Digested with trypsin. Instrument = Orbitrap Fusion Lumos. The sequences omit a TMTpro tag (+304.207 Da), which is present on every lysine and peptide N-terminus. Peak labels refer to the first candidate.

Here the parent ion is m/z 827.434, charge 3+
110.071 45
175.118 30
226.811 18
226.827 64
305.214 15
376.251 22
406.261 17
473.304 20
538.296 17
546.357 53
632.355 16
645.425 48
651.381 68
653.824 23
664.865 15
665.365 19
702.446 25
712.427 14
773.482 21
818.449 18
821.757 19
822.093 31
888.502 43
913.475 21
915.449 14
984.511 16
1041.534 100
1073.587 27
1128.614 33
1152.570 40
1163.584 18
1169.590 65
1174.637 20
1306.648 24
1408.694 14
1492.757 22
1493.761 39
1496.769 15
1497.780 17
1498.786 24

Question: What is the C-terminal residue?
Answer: The residue is arginine (R).

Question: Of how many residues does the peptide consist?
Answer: Residues: 21.

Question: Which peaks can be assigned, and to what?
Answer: 175.118 [y1], 538.296 [y4], 651.381 [y5], 913.475 [y7], 984.511 [y8], 1041.534 [y9], 1169.590 [y10], 1306.648 [y11], 653.824 [y11^2], 376.251 [b1], 546.357 [b3], 645.425 [b4], 702.446 [b5], 773.482 [b6], 888.502 [b7], 1073.587 [b9], 1174.637 [b10], 1496.769 [b13], 915.449 [b16^2], 1152.570 [y10-NH3], 821.757 [p-NH3^3], 110.071 [imm H], 305.214 [intact tag], 822.093 [p-NH3^3+i], 1497.780 [b13+i], 1498.786 [b13+2i]

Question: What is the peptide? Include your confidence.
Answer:
- AGIVGADGQTHQGAFDLSYLR | 99%

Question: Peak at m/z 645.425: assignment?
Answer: You are looking at b4 at m/z 645.425, which corresponds to the first 4 residues (AGIV), charge 1+.

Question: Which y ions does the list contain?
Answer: y1, y4, y5, y7, y8, y9, y10 and y11.

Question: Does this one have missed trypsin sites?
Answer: There are none.